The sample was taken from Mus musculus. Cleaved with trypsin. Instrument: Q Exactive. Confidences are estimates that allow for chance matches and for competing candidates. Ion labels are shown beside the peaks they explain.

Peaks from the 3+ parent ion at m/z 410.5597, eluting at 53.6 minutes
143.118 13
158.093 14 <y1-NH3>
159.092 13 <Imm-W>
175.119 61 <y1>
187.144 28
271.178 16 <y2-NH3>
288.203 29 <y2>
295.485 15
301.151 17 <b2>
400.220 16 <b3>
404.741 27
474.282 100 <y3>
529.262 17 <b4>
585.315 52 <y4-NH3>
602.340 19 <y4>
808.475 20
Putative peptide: (cam)-DKVEVQWLR - favoured, 70% / anything else - outside chance, 30%